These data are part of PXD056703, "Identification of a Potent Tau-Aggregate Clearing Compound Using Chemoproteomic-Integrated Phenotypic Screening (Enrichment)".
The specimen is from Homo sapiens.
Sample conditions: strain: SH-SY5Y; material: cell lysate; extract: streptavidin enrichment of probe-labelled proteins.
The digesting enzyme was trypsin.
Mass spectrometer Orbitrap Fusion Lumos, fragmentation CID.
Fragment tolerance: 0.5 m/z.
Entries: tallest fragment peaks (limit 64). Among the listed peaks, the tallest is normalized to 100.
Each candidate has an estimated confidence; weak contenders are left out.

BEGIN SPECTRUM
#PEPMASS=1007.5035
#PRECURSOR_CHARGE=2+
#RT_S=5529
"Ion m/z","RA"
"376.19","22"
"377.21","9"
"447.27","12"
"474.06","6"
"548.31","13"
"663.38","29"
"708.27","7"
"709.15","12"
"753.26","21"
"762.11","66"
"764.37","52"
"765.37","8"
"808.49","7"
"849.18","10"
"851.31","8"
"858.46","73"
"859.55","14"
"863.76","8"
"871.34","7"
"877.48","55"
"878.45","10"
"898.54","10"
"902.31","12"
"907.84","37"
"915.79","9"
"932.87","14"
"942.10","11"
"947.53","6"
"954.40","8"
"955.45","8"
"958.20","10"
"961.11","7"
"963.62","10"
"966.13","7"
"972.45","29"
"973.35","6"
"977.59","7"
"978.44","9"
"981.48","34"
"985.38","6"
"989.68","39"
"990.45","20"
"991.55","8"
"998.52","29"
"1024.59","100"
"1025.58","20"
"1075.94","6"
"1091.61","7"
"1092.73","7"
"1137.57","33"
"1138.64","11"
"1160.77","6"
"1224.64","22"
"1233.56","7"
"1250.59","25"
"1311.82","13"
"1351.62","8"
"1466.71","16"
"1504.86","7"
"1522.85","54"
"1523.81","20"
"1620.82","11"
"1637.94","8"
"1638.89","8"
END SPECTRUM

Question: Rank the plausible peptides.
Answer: MSASDPNSSIFLTDTAK(tmt)
Chance of being right: 99%
Other contenders: none

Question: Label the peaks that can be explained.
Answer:
  376.19 y1
  447.27 y2
  474.06 b5-H2O
  548.31 y3
  663.38 y4
  762.11 y12(2+)
  764.37 y5
  765.37 y5 iso1
  877.48 y6
  878.45 y6 iso1
  898.54 y15(2+)
  942.10 y16(2+)
  972.45 b10-H2O
  998.52 p-H2O(2+)
  1024.59 y7
  1025.58 y7 iso1
  1137.57 y8 or b11
  1224.64 y9
  1233.56 b12-NH3
  1250.59 b12
  1311.82 y10
  1351.62 b13
  1466.71 b14
  1504.86 y12-H2O
  1522.85 y12
  1523.81 y12 iso1
  1620.82 b16-H2O or y13-NH3
  1637.94 y13